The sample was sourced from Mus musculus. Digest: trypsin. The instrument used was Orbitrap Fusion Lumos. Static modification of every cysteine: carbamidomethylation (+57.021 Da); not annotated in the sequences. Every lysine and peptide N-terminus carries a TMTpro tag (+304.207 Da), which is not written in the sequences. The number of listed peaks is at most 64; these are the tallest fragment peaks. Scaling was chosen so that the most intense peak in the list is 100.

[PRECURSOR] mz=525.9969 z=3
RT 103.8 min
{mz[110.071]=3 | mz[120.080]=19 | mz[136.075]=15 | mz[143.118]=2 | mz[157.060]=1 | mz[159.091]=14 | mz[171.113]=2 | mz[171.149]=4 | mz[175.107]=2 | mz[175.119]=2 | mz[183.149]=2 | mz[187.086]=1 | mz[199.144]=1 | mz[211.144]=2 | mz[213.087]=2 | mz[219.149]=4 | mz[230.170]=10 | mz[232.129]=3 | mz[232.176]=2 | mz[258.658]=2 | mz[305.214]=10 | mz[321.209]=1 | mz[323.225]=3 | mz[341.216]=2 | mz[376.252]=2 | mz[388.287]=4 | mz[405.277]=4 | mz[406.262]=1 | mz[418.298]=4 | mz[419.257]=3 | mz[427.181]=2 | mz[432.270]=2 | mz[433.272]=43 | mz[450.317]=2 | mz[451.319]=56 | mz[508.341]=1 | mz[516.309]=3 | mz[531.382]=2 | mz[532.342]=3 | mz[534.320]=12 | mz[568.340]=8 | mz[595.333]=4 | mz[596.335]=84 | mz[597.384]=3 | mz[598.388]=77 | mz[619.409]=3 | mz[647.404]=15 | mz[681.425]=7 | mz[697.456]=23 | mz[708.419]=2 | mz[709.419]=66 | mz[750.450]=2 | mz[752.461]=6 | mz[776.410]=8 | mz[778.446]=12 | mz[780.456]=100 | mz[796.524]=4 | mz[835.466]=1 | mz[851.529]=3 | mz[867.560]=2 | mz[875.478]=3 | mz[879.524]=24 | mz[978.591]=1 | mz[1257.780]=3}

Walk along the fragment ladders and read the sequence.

The neutral mass is 1574.969 Da for the 3+ precursor at m/z 525.9969.

y ladder (C-terminus first), start = water + proton (19.018):
y1 451.319: +432.301 = K(+304.21)
y2 598.388: +147.069 = F
y3 697.456: +99.068 = V
y4 796.524: +99.068 = V
y5 867.560: +71.036 = A
Remaining mass between the last y ion and MH+: 708.42 = a gap that this step does not resolve

b ladder from the N-terminus, baseline proton = 1.007:
b1 433.272: +432.265 = Q with the terminal +304.21
b2 596.335: +163.063 = Y
b3 709.419: +113.084 = L/I
b4 780.456: +71.037 = A
b5 879.524: +99.068 = V
b6 978.591: +99.067 = V
Going from the last b ion to the whole peptide (MH+ minus water): 579.37 = a gap that could be F + K(+304.21)

So the match is QYLAVVFK, and its mass works out to 1574.968 Da. The ladders do not distinguish L from I.

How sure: secure
Assigned peaks: 451.319 y1 +K; 598.388 y2 +F; 697.456 y3 +V; 796.524 y4 +V; 867.560 y5 +A; 433.272 b1 +Q; 596.335 b2 +Y; 709.419 b3 +L; 780.456 b4 +A; 879.524 b5 +V; 978.591 b6 +V; 405.277 a1; 568.340 a2; 681.425 a3; 752.461 a4; 851.529 a5; 143.118 internal-AV-28; 171.113 internal-AV; 171.149 internal-VV-28; 199.144 internal-VV; 120.080 immonium F; 136.075 immonium Y; 305.214 tag ion